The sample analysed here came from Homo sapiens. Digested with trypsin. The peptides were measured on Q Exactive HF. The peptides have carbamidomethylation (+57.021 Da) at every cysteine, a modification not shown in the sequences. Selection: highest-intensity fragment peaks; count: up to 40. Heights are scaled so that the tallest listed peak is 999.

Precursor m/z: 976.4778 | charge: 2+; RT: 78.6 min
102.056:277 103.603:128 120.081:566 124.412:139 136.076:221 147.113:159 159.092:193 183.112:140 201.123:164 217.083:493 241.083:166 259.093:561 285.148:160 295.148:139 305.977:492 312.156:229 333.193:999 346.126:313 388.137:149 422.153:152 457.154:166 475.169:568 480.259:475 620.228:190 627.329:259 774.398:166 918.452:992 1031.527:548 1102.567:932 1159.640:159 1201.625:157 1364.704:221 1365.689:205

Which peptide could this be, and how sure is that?
ISEEEYVALGSFFFWK
How sure: 99%

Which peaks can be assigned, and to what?
102.056 (imm E), 120.081 (imm F), 136.076 (imm Y), 147.113 (y1), 159.092 (imm W), 183.112 (b2-H2O), 201.123 (b2), 217.083 (int. SE), 241.083 (int. EE-H2O), 259.093 (int. EE), 312.156 (b3-H2O), 333.193 (y2), 346.126 (int. SEE), 388.137 (int. EEE), 422.153 (int. EEY), 475.169 (int. SEEE), 480.259 (y3), 627.329 (y4), 774.398 (y5), 918.452 (y7), 1031.527 (y8), 1102.567 (y9), 1364.704 (y11)

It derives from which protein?
Rab3 GTPase-activating protein non-catalytic subunit (RAB3GAP2, Q9H2M9), residues 729 to 744.

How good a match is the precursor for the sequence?
Expected m/z 976.4775; deviation +0.3 ppm.

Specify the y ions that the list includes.
y1, y2, y3, y4, y5, y7, y8, y9 and y11.

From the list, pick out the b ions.
b2.